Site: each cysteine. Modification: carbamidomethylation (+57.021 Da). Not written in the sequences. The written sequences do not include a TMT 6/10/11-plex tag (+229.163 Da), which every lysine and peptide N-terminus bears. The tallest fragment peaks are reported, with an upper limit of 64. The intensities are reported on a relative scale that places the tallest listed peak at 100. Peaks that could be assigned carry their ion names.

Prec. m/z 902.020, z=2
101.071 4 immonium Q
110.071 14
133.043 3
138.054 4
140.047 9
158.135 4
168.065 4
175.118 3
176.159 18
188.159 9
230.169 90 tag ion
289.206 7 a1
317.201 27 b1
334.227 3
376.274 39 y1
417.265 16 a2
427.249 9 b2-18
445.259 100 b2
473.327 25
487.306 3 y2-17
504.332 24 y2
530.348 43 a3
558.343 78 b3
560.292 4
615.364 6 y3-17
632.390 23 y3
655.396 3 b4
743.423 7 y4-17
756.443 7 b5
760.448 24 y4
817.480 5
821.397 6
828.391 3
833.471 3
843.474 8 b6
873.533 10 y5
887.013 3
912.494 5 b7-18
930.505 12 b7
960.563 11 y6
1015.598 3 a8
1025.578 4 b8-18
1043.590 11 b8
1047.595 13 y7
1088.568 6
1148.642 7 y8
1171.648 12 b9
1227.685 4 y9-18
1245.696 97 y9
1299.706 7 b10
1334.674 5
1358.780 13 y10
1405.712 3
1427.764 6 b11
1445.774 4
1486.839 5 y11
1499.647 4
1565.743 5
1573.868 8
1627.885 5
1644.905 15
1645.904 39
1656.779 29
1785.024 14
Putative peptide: SQLPTSSIQQQK
Confidence: firm
Not ruled out: none close
Monoisotopic mass: 1802.0304 Da
Backbone bonds with an ion: 11 of 11
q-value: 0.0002
From protein: Uncharacterized protein (NEMVEDRAFT_v1g238833, A7RJX6)
Species: Nematostella vectensis

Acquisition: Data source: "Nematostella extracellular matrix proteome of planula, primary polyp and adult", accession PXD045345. The sample originates from Nematostella vectensis. Conditions of this sample: material: decellularized mesoglea (extracellular matrix). Cleaved with trypsin. What were the spectra measured on? Q Exactive.